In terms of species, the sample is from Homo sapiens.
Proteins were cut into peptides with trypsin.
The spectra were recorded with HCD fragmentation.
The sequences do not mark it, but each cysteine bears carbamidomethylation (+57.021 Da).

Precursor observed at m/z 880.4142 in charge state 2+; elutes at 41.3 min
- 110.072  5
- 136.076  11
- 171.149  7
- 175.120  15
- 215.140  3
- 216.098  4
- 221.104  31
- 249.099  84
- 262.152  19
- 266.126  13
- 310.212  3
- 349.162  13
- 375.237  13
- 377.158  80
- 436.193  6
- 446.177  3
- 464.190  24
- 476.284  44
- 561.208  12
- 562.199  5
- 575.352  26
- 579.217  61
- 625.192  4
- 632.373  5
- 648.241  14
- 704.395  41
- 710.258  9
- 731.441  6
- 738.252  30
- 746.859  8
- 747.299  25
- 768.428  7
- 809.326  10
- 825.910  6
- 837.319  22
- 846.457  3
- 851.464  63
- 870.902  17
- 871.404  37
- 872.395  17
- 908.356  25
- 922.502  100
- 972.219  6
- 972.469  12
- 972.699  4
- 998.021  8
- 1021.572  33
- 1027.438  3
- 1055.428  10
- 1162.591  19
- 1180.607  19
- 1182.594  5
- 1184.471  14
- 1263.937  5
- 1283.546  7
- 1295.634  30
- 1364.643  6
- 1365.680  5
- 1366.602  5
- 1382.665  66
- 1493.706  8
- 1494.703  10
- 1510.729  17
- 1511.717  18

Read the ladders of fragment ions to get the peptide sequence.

In neutral form, the 2+ precursor at m/z 880.4142 has a mass of 1758.814 Da.

Starting from water plus a proton (19.018), the y series reads from the C-terminus:
y1 175.120: +156.102 = R
y2 262.152: +87.032 = S
y3 375.237: +113.085 = L/I
y4 476.284: +101.047 = T
y5 575.352: +99.068 = V
y6 704.395: +129.043 = E
y7 851.464: +147.069 = F
y8 922.502: +71.038 = A
y9 1021.572: +99.070 = V
y(n) 1511.717: +490.145 = a gap of unknown composition
Going from the last y ion to the whole peptide (MH+): 248.10 = a gap consistent with F + T

The b series goes from the N-terminus, and its starting value is a proton (1.007):
b2 249.099: +248.092 = a gap consistent with M(+15.99) + T
b3 377.158: +128.059 = Q
b4 464.190: +87.032 = S
b5 579.217: +115.027 = D

The complement of y 1021.572 lies 160.04 from b 579.217: C(+57.02)

From these steps alone: (248.092 Da)QSDCVAFEVTLSR. Each L may be isoleucine.

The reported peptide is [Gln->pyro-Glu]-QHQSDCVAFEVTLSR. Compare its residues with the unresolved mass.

- [Gln->pyro-Glu]-QH: calculated 248.091, observed 248.092
Calculated mass 1758.800 Da; observed 1758.814 Da.

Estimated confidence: 0.90
Peak identities: {"imm(H)": 110.07, "y1": 175.12, "internal TL": 215.14, "internal QS": 216.10, "a2": 221.10, "b2": 249.10, "y2": 262.15, "internal HQ": 266.13, "a3": 349.16, "y3": 375.24, "b3": 377.16, "a4": 436.19, "b4-H2O": 446.18, "b4": 464.19, "y4": 476.28, "b5-H2O": 561.21, "y5": 575.35, "b5": 579.22, "y6": 704.40, "y7": 851.46, "precursor-H2O(2+)": 871.40, "y8": 922.50, "y9": 1021.57, "y13-H2O": 1493.71, "y13-NH3": 1494.70, "y13": 1511.72}